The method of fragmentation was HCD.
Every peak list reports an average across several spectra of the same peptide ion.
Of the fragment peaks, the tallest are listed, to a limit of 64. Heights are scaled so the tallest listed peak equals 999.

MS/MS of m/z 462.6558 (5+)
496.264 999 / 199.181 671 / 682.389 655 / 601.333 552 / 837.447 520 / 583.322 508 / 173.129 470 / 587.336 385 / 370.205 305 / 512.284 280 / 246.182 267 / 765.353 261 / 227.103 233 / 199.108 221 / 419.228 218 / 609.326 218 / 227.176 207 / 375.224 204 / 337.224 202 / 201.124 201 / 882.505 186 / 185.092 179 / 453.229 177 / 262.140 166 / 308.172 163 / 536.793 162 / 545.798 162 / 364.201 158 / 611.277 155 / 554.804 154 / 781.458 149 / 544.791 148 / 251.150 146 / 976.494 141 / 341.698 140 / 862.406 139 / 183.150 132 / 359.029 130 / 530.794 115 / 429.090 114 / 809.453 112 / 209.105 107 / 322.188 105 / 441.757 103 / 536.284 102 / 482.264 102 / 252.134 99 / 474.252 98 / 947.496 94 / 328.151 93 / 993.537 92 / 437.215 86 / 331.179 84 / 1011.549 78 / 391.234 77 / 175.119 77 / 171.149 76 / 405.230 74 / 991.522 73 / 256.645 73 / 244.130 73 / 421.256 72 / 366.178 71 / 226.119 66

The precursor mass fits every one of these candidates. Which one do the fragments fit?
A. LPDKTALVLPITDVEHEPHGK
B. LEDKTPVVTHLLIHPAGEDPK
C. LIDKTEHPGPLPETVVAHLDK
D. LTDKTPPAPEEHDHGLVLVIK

LIDKTEHPGPLPETVVAHLDK, option C.

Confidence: almost certain
Explained peaks: 173.129 -> internal-TV-28, 199.108 -> internal-PE-28, 199.181 -> a2, 201.124 -> internal-TV, 209.105 -> internal-AH, 227.103 -> internal-PE, 227.176 -> b2, 244.130 -> y2-18, 251.150 -> internal-HL, 252.134 -> internal-PGP, 256.645 -> y4(2+), 262.140 -> y2, 308.172 -> internal-VAH, 322.188 -> internal-AHL, 328.151 -> internal-PET, 331.179 -> b9(3+), 341.698 -> y6(2+), 366.178 -> internal-HLD, 370.205 -> y10(3+), 375.224 -> y3, 391.234 -> y7(2+), 419.228 -> b7(2+), 421.256 -> internal-VAHL, 437.215 -> internal-AHLD, 441.757 -> y8(2+), 496.264 -> b9(2+), 512.284 -> y4, 544.791 -> b10(2+), 545.798 -> y10-18(2+), 554.804 -> y10(2+), 583.322 -> y5, 601.333 -> b11(2+), 682.389 -> y6, 781.458 -> y7, 809.453 -> a7, 837.447 -> b7, 882.505 -> y8, 991.522 -> b9, 993.537 -> y9-18, 1011.549 -> y9